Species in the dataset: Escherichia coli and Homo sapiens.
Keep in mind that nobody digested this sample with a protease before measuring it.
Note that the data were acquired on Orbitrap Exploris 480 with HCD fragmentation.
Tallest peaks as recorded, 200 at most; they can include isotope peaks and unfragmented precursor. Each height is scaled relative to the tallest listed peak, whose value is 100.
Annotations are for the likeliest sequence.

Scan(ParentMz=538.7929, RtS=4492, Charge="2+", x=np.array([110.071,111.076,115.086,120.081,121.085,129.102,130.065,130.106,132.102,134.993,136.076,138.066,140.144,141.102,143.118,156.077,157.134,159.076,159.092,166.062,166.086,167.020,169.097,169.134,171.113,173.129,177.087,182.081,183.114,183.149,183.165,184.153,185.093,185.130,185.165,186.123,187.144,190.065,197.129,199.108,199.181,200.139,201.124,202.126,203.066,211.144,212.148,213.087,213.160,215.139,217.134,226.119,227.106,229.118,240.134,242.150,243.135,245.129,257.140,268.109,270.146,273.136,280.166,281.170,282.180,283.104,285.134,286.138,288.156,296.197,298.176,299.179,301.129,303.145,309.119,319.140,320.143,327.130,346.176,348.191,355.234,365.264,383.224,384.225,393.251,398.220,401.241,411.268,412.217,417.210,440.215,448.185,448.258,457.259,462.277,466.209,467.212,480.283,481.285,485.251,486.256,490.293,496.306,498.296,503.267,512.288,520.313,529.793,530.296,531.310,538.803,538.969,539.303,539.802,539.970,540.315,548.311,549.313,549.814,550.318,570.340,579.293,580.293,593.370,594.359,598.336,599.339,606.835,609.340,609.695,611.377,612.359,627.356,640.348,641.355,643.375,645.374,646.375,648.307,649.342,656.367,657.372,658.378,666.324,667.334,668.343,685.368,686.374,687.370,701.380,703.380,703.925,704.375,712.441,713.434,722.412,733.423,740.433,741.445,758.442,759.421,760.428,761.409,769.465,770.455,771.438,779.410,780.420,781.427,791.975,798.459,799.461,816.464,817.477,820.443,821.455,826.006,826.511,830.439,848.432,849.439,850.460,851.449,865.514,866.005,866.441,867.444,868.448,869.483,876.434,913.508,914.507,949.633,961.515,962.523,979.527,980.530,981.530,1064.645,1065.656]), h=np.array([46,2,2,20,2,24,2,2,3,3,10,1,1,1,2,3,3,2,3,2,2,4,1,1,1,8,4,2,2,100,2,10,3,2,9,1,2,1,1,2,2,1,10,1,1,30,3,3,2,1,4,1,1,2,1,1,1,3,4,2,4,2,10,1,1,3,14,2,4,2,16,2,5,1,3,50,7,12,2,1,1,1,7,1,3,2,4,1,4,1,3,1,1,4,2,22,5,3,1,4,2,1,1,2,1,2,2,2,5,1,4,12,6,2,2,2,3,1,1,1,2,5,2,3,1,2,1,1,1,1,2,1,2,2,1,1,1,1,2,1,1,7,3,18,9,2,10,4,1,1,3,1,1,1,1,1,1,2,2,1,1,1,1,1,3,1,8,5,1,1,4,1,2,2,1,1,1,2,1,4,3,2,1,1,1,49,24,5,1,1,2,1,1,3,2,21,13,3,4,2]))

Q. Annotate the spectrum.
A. 182.081 is y1+ +Y; 319.140 is y2+ +H; 466.209 is y3+ +F; 579.293 is y4+ +I; 666.324 is y5+ +S; 779.410 is y6+ +I; 866.441 is y7+ +S; 979.527 is y8+ +L; 211.144 is b2+ +PL; 298.176 is b3+ +S; 498.296 is b5+ +IS; 611.377 is b6+ +I; 758.442 is b7+ +F; 448.258 is b8++ +H; 301.129 is y2-H2O+; 848.432 is y7-H2O+; 961.515 is y8-H2O+; 280.166 is b3-H2O+; 393.251 is b4-H2O+; 480.283 is b5-H2O+; 593.370 is b6-H2O+; 740.433 is b7-H2O+; 183.149 is a2+; 529.793 is precursor-H2O++; 173.129 is int(LS-CO); 183.114 is int(LS-H2O); 201.124 is int(LS); 257.140 is int(FH-CO); 270.146 is int(SIS-H2O); 285.134 is int(FH); 288.156 is int(SIS); 348.191 is int(SIF); 398.220 is int(IFH); 401.241 is int(LSIS); 485.251 is int(SIFH); 110.071 is imm(H); 120.081 is imm(F); 136.076 is imm(Y); 111.076 is imm(H) isotope; 121.085 is imm(F) isotope; 184.153 is a2+ isotope; 202.126 is int(LS) isotope; 212.148 is b2+ isotope; 281.170 is b3-H2O+ isotope; 286.138 is int(FH) isotope; 299.179 is b3+ isotope; 320.143 is y2+ isotope; 467.212 is y3+ isotope; 481.285 is b5-H2O+ isotope; 486.256 is int(SIFH) isotope; 580.293 is y4+ isotope; 780.420 is y6+ isotope; 781.427 is y6+ 2nd isotope; 849.439 is y7-H2O+ isotope; 867.444 is y7+ isotope; 868.448 is y7+ 2nd isotope; 962.523 is y8-H2O+ isotope; 980.530 is y8+ isotope; 981.530 is y8+ 2nd isotope

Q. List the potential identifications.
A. PLSISIFHY
Estimated probability: 99%

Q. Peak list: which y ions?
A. y1, y2, y3, y4, y5, y6, y7 and y8.

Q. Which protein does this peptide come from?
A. S-adenosylmethionine synthase isoform type-2 (MAT2A, P31153, Homo sapiens), residues 327 to 335.

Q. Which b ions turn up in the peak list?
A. b2, b3, b5, b6, b7 and b8.

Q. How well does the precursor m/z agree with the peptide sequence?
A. Calculated m/z 538.7924 implies an error of +0.9 ppm.